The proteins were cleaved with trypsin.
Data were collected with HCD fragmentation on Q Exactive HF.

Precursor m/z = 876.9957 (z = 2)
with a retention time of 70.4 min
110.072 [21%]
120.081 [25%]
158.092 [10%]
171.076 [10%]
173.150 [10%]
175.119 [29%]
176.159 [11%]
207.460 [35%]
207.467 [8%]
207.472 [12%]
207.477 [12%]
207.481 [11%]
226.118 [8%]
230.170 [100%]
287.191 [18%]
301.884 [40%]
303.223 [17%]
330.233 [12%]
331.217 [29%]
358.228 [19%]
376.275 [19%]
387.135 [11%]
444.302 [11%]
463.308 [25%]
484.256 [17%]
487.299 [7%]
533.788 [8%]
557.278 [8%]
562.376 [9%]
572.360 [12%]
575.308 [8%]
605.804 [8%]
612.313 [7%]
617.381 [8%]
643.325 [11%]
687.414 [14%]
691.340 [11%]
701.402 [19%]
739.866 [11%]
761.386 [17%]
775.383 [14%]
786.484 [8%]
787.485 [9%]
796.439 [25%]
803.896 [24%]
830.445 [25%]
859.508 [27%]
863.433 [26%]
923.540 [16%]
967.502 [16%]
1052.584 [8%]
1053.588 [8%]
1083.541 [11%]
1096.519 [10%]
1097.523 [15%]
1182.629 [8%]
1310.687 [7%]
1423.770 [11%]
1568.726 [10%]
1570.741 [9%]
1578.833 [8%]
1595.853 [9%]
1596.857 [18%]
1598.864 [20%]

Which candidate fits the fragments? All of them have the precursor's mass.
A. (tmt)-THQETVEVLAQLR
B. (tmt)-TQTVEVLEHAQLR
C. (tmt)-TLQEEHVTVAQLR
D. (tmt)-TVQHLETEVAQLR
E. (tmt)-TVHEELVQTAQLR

C
The b and y ions that match come to 3 for A, 3 for B, 14 for C, 3 for D and 3 for E.

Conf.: high
Matched peaks:
110.072,H immonium
158.092,y(1)-NH3
175.119,y(1)
230.170,whole tag
303.223,a(1)
331.217,b(1)
444.302,b(2)
484.256,b(6) 2+
487.299,y(4)
533.788,b(7) 2+
572.360,b(3)
575.308,b(8)-H2O 2+
687.414,y(6)
701.402,b(4)
786.484,y(7)
830.445,b(5)
923.540,y(8)
967.502,b(6)
1052.584,y(9)
1053.588,y(9) iso1